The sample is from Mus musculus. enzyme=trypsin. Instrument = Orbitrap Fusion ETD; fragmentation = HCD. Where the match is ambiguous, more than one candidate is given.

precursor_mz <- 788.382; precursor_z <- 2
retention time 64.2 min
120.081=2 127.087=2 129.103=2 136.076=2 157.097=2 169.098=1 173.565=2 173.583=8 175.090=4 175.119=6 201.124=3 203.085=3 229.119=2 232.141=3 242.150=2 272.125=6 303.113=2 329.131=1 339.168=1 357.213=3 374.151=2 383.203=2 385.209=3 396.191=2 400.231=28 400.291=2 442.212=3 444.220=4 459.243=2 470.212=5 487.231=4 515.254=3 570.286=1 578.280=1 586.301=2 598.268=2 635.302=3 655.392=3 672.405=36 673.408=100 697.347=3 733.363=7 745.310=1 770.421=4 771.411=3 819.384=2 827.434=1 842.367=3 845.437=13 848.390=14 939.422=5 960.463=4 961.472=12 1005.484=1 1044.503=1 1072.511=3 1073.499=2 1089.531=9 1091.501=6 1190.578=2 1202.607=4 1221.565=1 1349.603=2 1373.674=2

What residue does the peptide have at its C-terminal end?
It is arginine (R).

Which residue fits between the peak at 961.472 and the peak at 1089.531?
The residue mass of glutamine (Q) is 128.059, which matches the gap of 128.059.

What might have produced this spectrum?
AMGNLQIDFADPQR
Probability correct: 99%

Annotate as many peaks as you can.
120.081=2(imm F) 127.087=2(unknown) 129.103=2(unknown) 136.076=2(unknown) 157.097=2(unknown) 169.098=1(unknown) 173.565=2(unknown) 173.583=8(unknown) 175.090=4(a2) 175.119=6(y1) 201.124=3(unknown) 203.085=3(b2) 229.119=2(unknown) 232.141=3(unknown) 242.150=2(unknown) 272.125=6(unknown) 303.113=2(int MGN) 329.131=1(unknown) 339.168=1(unknown) 357.213=3(unknown) 374.151=2(b4) 383.203=2(y3-17) 385.209=3(unknown) 396.191=2(unknown) 400.231=28(y3) 400.291=2(unknown) 442.212=3(unknown) 444.220=4(unknown) 459.243=2(unknown) 470.212=5(b5-17) 487.231=4(b5) 515.254=3(y4) 570.286=1(unknown) 578.280=1(unknown) 586.301=2(y5) 598.268=2(b6-17) 635.302=3(unknown) 655.392=3(unknown) 672.405=36(unknown) 673.408=100(unknown) 697.347=3(unknown) 733.363=7(y6) 745.310=1(unknown) 770.421=4(unknown) 771.411=3(unknown) 819.384=2(unknown) 827.434=1(unknown) 842.367=3(unknown) 845.437=13(unknown) 848.390=14(y7) 939.422=5(unknown) 960.463=4(unknown) 961.472=12(y8) 1005.484=1(unknown) 1044.503=1(unknown) 1072.511=3(y9-17) 1073.499=2(unknown) 1089.531=9(y9) 1091.501=6(unknown) 1190.578=2(unknown) 1202.607=4(y10) 1221.565=1(unknown) 1349.603=2(unknown) 1373.674=2(y12)
Probable second peptide in the scan: GVDIVMDPLGGSDTAK (2+), giving b2 157.10, b3 272.13, b4 385.21, y6 578.28, y7 635.30, y9 845.44, y10 960.46, y11 1091.50, y12 1190.58